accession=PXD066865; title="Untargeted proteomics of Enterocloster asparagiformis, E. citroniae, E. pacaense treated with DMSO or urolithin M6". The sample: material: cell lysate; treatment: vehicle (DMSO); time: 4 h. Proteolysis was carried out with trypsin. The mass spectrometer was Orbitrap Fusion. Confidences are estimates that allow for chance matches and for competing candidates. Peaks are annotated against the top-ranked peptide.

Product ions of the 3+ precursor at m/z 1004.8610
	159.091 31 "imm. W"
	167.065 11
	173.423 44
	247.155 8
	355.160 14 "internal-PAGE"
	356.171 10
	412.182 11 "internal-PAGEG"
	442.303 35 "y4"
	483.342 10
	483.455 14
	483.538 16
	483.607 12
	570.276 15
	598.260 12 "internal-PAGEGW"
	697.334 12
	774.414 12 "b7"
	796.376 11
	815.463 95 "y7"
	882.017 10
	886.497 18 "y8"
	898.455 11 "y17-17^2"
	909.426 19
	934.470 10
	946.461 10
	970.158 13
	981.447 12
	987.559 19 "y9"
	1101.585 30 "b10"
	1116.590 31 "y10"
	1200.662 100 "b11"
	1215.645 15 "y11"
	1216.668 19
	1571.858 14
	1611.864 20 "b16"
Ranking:
#1 (pyro)-QLDILAHLDVVPAGEGWVETAPFEPVVK	90%
Precursor mass error: -1.1 ppm
Intensity explained: 63%
Cleavages seen: 10 of 27
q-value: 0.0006
Organism: Enterocloster hominis
Observed mass: 3011.561 Da